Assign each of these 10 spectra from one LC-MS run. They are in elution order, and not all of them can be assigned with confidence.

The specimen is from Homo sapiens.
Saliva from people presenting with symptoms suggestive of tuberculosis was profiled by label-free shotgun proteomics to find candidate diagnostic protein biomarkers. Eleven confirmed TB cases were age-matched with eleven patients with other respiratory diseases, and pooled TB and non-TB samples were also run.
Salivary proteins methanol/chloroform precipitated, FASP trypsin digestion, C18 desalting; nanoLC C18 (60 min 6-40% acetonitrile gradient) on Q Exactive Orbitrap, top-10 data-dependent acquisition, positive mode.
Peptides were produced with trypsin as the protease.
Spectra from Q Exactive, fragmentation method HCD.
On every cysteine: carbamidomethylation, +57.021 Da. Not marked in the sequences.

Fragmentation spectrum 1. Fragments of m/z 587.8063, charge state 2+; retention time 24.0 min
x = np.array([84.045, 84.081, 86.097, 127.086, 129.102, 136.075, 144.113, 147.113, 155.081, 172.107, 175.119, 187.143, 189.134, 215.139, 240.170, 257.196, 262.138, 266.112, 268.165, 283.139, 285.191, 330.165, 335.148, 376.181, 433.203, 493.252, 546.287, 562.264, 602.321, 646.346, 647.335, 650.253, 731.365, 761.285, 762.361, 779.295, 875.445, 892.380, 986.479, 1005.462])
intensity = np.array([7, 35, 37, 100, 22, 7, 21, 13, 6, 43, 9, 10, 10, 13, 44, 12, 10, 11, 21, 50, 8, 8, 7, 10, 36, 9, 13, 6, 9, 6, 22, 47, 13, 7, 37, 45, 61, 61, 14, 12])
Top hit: (+43.01)-KQLDTLGNDK (confidence 55%) or K(+43.01)QLDTLGNDK (confidence 35%)
The doubt is over which residue is modified.
Observed mass: 1173.598 Da
Fragment annotation (first sequence):
147.113,y1
262.138,y2
376.181,y3
433.203,y4
546.287,y5
647.335,y6
762.361,y7
875.445,y8
172.107,b1
129.102,y1-H2O
986.479,y9-NH3
493.252,y9-H2O^2
283.139,b2-NH3
144.113,a1
187.143,int. TL-CO
215.139,int. TL
330.165,int. LDT
84.045,immonium Q-NH3
84.081,immonium K-NH3
86.097,immonium L/I

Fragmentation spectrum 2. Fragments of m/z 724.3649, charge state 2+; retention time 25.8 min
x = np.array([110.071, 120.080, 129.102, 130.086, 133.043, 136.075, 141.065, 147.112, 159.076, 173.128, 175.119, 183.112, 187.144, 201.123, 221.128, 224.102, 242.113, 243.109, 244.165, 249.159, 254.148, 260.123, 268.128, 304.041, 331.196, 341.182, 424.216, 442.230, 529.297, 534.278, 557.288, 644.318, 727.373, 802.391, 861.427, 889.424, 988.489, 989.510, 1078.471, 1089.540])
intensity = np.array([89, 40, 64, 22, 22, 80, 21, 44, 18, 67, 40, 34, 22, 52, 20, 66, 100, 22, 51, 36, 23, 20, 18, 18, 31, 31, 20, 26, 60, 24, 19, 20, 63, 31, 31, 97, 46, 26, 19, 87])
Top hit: GTTVTVSSAS(+27.99)PTSPK (confidence 80%) or other (confidence 20%)
Observed mass: 1446.715 Da
Fragment annotation:
147.112,y1
244.165,y2
331.196,y3
529.297,y5
644.318,y6
802.391,y8
889.424,y9
988.489,y10
1089.540,y11
159.076,b2
260.123,b3
129.102,y1-H2O
130.086,y1-NH3
141.065,b2-H2O
242.113,b3-H2O
341.182,b4-H2O
442.230,b5-H2O
173.128,int. TV-CO
183.112,int. TV-H2O
201.123,int. TV

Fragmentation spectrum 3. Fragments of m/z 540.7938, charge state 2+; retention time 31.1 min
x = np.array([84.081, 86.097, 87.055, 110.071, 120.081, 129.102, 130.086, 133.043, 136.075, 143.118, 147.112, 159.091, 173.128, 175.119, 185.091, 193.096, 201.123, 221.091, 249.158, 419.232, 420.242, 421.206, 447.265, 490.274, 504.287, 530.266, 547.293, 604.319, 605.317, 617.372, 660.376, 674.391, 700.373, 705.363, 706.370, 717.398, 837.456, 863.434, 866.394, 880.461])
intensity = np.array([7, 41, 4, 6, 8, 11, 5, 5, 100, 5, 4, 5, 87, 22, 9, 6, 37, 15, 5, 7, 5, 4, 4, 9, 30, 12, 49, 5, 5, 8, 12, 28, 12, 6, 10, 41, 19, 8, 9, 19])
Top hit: SLYGLGGSK(+43.01)R (confidence 85%) or other (confidence 15%)
Modifications: carbamylation on K9
Precursor mass error: +0.6 ppm
Observed mass: 1079.573 Da
Fragment annotation:
175.119,y1
490.274,y4
547.293,y5
660.376,y6
717.398,y7
880.461,y8
201.123,b2
421.206,b4
530.266,y5-NH3
700.373,y7-NH3
863.434,y8-NH3
173.128,a2
193.096,int. YG-CO
221.091,int. YG
86.097,immonium L/I
136.075,immonium Y

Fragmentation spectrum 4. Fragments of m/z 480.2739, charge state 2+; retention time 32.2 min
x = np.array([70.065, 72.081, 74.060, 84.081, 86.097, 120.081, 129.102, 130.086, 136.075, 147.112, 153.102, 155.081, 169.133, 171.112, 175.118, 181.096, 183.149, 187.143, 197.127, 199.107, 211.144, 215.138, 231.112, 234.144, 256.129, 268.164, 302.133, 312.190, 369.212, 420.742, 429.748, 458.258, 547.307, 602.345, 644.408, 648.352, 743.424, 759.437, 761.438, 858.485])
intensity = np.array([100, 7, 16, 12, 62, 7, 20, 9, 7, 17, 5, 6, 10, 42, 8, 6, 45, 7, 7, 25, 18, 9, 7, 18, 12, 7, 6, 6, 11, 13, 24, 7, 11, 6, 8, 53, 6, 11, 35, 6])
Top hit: TPLTAT(+27.99)LSK (confidence 85%) or other (confidence 15%)
Modifications: formylation on T6
Precursor mass error: -0.3 ppm
Observed mass: 958.533 Da
Fragment annotation:
147.112,y1
234.144,y2
547.307,y5
648.352,y6
761.438,y7
858.485,y8
429.748,y8^2
199.107,b2
312.190,b3
129.102,y1-H2O
130.086,y1-NH3
458.258,y4-H2O
743.424,y7-H2O
420.742,y8-H2O^2
181.096,b2-H2O
74.060,a1
171.112,a2
183.149,int. PL-CO
187.143,int. LT-CO
197.127,int. LT-H2O
211.144,int. PL
215.138,int. LT
302.133,int. TAT(+27.99)
70.065,immonium P
84.081,immonium K-NH3
86.097,immonium L/I

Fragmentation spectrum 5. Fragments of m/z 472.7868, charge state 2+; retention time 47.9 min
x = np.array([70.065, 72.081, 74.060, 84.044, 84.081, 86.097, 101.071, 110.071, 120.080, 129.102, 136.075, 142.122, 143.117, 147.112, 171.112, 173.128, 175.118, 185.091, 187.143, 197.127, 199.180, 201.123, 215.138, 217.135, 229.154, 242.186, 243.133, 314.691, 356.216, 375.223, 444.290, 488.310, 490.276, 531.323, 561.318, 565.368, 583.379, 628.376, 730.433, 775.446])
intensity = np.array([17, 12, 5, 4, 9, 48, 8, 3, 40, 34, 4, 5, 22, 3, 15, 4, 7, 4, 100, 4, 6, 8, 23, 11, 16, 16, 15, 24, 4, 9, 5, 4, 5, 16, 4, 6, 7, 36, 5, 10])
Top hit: TIEILKVE (confidence 30%) or other (confidence 70%)
Observed mass: 943.559 Da
Fragment annotation:
375.223,y3
488.310,y4
730.433,y6
215.138,b2
583.379,y5-H2O
197.127,b2-H2O
74.060,a1
187.143,a2
356.216,int. IEI
72.081,immonium V
84.044,immonium E-H2O
84.081,immonium K-NH3
86.097,immonium L/I

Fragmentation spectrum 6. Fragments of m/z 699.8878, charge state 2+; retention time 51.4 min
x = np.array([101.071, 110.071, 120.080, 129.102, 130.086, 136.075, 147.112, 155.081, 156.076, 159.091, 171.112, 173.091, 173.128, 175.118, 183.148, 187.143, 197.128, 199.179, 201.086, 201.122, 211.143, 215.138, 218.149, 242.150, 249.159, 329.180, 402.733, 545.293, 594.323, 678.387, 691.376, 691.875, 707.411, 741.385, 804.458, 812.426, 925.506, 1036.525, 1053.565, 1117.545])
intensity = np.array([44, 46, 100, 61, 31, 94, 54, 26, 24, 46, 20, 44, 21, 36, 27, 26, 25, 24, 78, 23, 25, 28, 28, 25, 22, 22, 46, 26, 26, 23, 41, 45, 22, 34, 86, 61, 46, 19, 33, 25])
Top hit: (+43.01)-RVELEAALQQAK (confidence 60%) or other (confidence 40%)
Observed mass: 1397.761 Da
Fragment annotation:
147.112,y1
218.149,y2
741.385,b6
812.426,b7
925.506,b8
1053.565,b9
129.102,y1-H2O
130.086,y1-NH3
201.122,y2-NH3
329.180,y3-NH3
691.376,precursor-NH3^2
101.071,immonium Q
691.875,precursor-NH3^2 isotope

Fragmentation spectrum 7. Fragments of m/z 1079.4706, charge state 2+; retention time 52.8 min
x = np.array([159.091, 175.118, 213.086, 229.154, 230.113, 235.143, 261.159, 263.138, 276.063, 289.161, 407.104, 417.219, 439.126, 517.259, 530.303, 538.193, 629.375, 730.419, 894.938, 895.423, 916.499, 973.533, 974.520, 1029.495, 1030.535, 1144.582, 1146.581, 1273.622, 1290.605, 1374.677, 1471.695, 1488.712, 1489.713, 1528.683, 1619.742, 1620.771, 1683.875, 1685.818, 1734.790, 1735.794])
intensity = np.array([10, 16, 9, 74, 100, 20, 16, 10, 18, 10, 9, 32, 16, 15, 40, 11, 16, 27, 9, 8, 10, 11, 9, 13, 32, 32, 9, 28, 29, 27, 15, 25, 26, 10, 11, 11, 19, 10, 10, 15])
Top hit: VYCDMNTENGGWTVIQNR isolated at M+1 (confidence 65%) or VYCDMN(+0.98)TENGGWTVIQNR (confidence 20%) or other (confidence 15%)
The 1 Da shift has two readings: isotope or deamidation.
Observed mass: 2156.927 Da (M+1 peak)
Fragment annotation (first sequence):
175.118,y1
289.161,y2
417.219,y3
530.303,y4
629.375,y5
730.419,y6
916.499,y7
1030.535,y9
1144.582,y10
1273.622,y11
1374.677,y12
1488.712,y13
1619.742,y14
1734.790,y15
263.138,b2
538.193,b4
1471.695,y13-NH3
235.143,a2
276.063,int. CD
407.104,int. CDM
439.126,int. YCD
159.091,immonium W
1489.713,y13 isotope
1735.794,y15 isotope

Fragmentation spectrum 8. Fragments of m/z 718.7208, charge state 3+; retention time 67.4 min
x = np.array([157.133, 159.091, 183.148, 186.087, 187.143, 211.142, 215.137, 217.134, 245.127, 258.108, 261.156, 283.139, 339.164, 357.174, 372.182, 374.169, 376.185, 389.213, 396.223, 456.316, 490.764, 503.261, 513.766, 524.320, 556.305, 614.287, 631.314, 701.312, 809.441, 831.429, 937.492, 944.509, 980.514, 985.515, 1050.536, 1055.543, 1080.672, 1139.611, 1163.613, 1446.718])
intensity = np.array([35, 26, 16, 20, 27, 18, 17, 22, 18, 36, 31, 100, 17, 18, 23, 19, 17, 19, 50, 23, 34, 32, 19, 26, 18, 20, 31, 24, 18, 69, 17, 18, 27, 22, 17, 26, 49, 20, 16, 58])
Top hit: ALPGQLKPFET(+27.99)LLSQNQGGK (confidence 35%) or other (confidence 65%)
Observed mass: 2153.141 Da
Fragment annotation:
261.156,y3
389.213,y4
503.261,y5
631.314,y6
831.429,y8
944.509,y9
1446.718,y13
985.515,y18^2
372.182,y4-NH3
614.287,y6-NH3
701.312,y7-NH3
1055.543,y10-H2O
157.133,a2
283.139,int. PGQ
374.169,int. PFE
396.223,int. LPGQ
524.320,int. PGQLK

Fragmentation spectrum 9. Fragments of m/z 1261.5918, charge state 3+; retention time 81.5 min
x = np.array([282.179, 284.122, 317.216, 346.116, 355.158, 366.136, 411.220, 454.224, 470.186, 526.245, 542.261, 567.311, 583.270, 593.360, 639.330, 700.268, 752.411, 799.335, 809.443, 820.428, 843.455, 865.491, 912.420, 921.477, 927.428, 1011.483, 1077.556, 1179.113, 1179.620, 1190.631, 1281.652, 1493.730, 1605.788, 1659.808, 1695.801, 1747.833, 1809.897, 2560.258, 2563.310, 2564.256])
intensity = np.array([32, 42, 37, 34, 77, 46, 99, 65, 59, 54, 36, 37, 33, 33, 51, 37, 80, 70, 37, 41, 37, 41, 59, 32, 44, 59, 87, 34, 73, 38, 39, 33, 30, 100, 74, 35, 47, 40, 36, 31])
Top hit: CGQPQEVLVDYYIDPADASPDQEISFSYYLIGK isolated at M+2 (confidence 85%) or other (confidence 15%)
Modifications: only the fixed ones
Observed mass: 3781.754 Da (M+2 peak)
Fragment annotation:
317.216,y3
593.360,y5
843.455,y7
1077.556,y9
1190.631,y10
1659.808,y14
346.116,b3
700.268,b6
799.335,b7
912.420,b8
1011.483,b9
284.122,int. DPA
355.158,int. PQE
454.224,int. PQEV
470.186,int. PDQE
567.311,int. PQEVL
583.270,int. PDQEI

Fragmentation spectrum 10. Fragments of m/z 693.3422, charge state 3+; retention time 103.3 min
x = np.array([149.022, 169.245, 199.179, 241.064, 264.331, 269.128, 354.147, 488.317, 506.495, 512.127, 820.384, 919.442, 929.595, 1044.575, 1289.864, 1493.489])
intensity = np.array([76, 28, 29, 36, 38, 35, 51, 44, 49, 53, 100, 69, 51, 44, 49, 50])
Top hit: not identified
Observed mass: 2077.005 Da